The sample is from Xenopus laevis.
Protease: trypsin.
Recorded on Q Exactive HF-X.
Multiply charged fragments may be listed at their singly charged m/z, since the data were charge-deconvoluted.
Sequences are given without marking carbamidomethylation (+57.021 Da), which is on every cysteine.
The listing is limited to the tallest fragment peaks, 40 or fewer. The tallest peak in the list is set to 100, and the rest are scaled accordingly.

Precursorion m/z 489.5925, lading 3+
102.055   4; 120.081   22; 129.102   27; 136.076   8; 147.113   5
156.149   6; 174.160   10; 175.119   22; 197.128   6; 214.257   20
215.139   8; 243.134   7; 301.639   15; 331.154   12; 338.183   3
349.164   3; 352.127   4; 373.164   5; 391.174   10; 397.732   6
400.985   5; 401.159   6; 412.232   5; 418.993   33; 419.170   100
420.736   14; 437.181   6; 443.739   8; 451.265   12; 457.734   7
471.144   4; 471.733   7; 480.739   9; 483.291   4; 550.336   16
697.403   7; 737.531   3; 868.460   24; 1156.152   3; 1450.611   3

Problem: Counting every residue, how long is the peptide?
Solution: Peptide length = 12 residues.

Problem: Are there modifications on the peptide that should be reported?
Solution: No, there is none to report.

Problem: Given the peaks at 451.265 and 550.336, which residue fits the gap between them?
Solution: Between the peaks lies a gap of 99.071, matching valine (V), for which the residue mass is 99.068.

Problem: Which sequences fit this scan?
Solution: ELIDGNQFVLYR (secure)

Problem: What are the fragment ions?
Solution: 175.119 y1; 338.183 y2; 451.265 y3; 550.336 y4; 697.403 y5; 243.134 b2; 102.055 a1; 215.139 a2; 120.081 Imm-F; 136.076 Imm-Y

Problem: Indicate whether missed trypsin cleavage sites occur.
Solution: No site was missed.